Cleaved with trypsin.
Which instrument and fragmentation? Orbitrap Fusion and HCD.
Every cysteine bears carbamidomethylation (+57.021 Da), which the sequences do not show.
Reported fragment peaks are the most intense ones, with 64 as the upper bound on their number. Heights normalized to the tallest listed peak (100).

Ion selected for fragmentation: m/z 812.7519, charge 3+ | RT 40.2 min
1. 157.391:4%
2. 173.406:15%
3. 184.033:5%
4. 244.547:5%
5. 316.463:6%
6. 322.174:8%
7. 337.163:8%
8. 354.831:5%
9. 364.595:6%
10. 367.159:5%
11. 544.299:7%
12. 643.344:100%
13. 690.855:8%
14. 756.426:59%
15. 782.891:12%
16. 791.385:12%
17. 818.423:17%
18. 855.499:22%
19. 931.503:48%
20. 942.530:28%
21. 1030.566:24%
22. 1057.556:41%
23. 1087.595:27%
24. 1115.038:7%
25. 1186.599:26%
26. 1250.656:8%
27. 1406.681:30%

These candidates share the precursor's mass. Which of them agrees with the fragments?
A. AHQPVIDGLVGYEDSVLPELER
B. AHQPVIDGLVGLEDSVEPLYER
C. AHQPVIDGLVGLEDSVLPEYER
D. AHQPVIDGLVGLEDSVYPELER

A fits best. Matched b and y ion counts: 16 for A, 7 for B, 7 for C and 9 for D.

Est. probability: 0.99
Assignments: 643.344 y5 | 322.174 y5^2 | 756.426 y6 | 855.499 y7 | 942.530 y8 | 1057.556 y9 | 1186.599 y10 | 1406.681 y12 | 337.163 b3 | 818.423 b8 | 931.503 b9 | 1030.566 b10 | 1087.595 b11 | 544.299 b11^2 | 1250.656 b12 | 791.385 b15^2